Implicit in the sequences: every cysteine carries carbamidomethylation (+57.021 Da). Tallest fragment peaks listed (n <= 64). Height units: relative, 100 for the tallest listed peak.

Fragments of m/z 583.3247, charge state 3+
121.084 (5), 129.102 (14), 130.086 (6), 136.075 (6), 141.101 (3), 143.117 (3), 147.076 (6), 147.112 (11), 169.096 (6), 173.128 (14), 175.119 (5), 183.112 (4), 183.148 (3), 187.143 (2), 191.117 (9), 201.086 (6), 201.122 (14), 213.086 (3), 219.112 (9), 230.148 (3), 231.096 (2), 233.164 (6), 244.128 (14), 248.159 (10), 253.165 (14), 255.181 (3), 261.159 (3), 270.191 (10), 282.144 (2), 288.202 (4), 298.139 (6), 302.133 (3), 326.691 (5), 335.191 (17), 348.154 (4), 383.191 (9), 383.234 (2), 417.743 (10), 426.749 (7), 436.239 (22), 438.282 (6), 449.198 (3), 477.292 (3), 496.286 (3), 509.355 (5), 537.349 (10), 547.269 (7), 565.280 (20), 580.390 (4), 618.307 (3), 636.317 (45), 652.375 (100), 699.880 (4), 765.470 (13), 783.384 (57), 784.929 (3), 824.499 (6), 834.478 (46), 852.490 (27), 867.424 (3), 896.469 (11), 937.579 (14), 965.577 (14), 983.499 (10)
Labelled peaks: [(147.112, "y1 +K"), (248.159, "y2 +T"), (335.191, "y3 +S"), (436.239, "y4 +T"), (565.280, "y5 +E"), (636.317, "y6 +A"), (783.384, "y7 +F"), (896.469, "y8 +L"), (983.499, "y9 +S"), (270.191, "b2 +LR"), (438.282, "b4 +PA"), (537.349, "b5 +V"), (652.375, "b6 +D"), (326.691, "b6^2"), (383.234, "b7^2 +I"), (852.490, "b8 +S"), (426.749, "b8^2"), (965.577, "b9 +L"), (129.102, "y1-H2O"), (130.086, "y1-NH3"), (230.148, "y2-H2O"), (547.269, "y5-H2O"), (618.307, "y6-H2O"), (383.191, "y7-H2O^2"), (253.165, "b2-NH3"), (175.119, "b3-H2O^2"), (834.478, "b8-H2O"), (417.743, "b8-H2O^2"), (509.355, "a5"), (824.499, "a8"), (937.579, "a9"), (141.101, "internal PA-CO"), (169.096, "internal PA"), (173.128, "internal IS-CO"), (183.112, "internal IS-H2O"), (191.117, "internal FA-CO"), (201.086, "internal AE"), (201.122, "internal IS"), (213.086, "internal ET-H2O"), (219.112, "internal FA"), (231.096, "internal ET"), (233.164, "internal LF-CO"), (261.159, "internal LF"), (302.133, "internal AET"), (348.154, "internal FAE"), (449.198, "internal FAET")]
Call: LRPAVDISLFAETSTK 0.99
Mods: none; Calculated mass: 1746.9516 Da; Matched intensity: 88%; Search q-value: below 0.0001; Residues the ladder does not order: L1-R2, P3-A4

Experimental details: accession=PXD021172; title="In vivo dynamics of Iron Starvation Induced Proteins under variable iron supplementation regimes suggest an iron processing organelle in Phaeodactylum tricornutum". Source species: Phaeodactylum tricornutum. Recorded for this sample: material: cells. The enzyme used for digestion was trypsin. Instrument used: Q Exactive Plus.